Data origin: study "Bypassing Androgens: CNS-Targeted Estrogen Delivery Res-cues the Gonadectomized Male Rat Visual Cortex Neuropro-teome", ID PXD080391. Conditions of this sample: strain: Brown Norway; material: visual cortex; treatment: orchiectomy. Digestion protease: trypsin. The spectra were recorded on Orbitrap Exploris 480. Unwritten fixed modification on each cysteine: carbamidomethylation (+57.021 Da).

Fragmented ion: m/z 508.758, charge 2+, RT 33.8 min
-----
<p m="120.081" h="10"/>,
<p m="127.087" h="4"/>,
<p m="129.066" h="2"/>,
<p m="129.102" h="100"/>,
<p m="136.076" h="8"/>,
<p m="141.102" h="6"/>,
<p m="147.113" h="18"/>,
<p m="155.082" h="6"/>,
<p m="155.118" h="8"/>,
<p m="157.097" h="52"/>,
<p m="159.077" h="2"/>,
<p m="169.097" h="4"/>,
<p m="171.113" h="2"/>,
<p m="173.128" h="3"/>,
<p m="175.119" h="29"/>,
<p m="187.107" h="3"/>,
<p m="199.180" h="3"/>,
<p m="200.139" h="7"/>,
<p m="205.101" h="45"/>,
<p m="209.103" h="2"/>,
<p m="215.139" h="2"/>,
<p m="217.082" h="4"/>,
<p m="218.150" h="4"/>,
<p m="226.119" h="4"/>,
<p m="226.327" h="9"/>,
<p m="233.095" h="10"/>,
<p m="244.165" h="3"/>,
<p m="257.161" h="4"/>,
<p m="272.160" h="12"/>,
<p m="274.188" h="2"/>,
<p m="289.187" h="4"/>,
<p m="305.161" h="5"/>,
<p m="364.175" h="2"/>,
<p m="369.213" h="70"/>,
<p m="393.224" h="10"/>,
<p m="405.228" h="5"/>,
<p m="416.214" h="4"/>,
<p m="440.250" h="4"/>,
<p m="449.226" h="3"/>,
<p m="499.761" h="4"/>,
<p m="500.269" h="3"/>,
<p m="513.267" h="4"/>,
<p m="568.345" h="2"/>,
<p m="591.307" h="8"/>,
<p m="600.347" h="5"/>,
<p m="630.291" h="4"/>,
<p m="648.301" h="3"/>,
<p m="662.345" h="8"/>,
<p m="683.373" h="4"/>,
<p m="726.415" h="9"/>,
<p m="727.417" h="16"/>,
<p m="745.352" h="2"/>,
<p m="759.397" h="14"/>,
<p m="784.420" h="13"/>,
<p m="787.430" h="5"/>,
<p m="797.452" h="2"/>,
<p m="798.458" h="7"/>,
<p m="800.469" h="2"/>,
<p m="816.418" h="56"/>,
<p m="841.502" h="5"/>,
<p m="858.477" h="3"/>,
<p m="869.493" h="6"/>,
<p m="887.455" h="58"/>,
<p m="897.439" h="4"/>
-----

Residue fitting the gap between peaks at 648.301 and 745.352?
Observed difference: 97.051. Matching residue: proline (P). Residue mass: 97.053.

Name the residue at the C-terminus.
V, valine.

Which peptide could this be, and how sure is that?
TMTDKAPPGV
Confidence: 0.99
Runners-up: none close

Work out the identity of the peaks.
y4 = 369.21, y2-H2O = 157.10, a2 = 205.10, y8 = 784.42, y3 = 272.16, b2 = 233.10, b6-H2O = 630.29, int(TDKA) = 416.21, y5 = 440.25, y7 = 683.37, b6 = 648.30, y9-H2O++ = 449.23, b7-H2O++ = 364.18, b7 = 745.35, y6 = 568.35
Likely also present: KAGPAWMVR, charge 2, m/z 508.28; its peaks: y1 = 175.12, b2 = 200.14, b3 = 257.16, y2 = 274.19, y3 = 405.23, y4 = 591.31, y5 = 662.35, y6 = 759.40, y7 = 816.42, y8 = 887.46